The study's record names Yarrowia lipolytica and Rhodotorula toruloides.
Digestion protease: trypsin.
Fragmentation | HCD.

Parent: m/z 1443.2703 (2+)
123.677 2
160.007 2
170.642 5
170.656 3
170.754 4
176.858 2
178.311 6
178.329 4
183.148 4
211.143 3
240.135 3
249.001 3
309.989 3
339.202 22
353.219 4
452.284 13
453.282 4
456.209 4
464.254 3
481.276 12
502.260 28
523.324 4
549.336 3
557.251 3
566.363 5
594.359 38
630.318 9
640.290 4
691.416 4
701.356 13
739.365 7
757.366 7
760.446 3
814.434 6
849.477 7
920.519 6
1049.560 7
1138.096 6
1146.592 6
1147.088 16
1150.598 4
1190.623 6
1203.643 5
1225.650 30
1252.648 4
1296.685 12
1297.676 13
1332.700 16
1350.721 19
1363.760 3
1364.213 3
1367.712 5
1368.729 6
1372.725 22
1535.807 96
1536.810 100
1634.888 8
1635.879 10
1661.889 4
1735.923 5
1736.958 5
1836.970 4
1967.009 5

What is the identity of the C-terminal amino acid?
That is arginine (R).

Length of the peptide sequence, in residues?
It contains 30 residues.

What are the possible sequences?
AAPIQLPASAETTVPAAAPAATAIAQPETR [99%]

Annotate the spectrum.
183.15 is int. PI-CO, 211.14 is int. PI, 240.14 is b3, 339.20 is int. PIQ, 353.22 is b4, 452.28 is int. PIQL, 453.28 is a5, 456.21 is int. QPET, 464.25 is b5-NH3, 481.28 is b5, 502.26 is y4, 549.34 is int. PIQLP, 557.25 is int. PASAET, 566.36 is a6, 594.36 is b6, 630.32 is y5, 691.42 is b7, 701.36 is y6, 814.43 is y7, 849.48 is b9, 920.52 is b10, 1049.56 is b11, 1138.10 is y24-NH3^2, 1146.59 is y24^2, 1147.09 is y24^2 13C, 1150.60 is b12, 1225.65 is y12, 1296.69 is y13, 1332.70 is b14-H2O, 1350.72 is b14, 1367.71 is y14, 1535.81 is y16, 1536.81 is y16 13C, 1634.89 is y17, 1635.88 is y17 13C, 1735.92 is y18, 1836.97 is y19

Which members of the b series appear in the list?
b3, b4, b5, b6, b7, b9, b10, b11, b12 and b14.